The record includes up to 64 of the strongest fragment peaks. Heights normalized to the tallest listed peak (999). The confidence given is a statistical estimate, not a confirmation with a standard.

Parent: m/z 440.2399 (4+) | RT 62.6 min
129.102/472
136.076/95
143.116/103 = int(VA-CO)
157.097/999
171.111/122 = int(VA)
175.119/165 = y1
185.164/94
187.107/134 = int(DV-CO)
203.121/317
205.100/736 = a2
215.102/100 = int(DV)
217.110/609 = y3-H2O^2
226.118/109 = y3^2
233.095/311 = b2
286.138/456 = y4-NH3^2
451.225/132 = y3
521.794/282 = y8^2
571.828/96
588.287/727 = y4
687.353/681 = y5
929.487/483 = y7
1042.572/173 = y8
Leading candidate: TMVADVVINKVHFER
How sure: 0.99
Modifications: none
Chemical formula: C78H128N22O22S
Precursor mass error: +0.6 ppm
Bond coverage: 7 of 14
Neutral mass: 1756.930 Da
Order not shown by the fragments: T1-M2, V3-V7, N9-K10, F13-E14

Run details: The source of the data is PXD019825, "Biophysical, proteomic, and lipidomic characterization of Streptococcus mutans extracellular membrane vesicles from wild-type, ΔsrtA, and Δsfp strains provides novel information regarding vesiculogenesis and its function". This sample is of Streptococcus mutans serotype C origin. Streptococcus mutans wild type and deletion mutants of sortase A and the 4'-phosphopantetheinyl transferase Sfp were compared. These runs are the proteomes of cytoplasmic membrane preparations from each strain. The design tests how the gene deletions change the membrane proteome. Bligh and Dyer protein extraction, trypsin/Lys-C digestion, nanoLC on C18 with a 260 min gradient, Q Exactive HF Orbitrap, label-free, data-dependent acquisition. The sample: material: cytoplasmic membrane; medium: Terleckyj defined medium; genotype: sfp deletion. Digestion was done with trypsin. Note that the instrument was Q Exactive HF.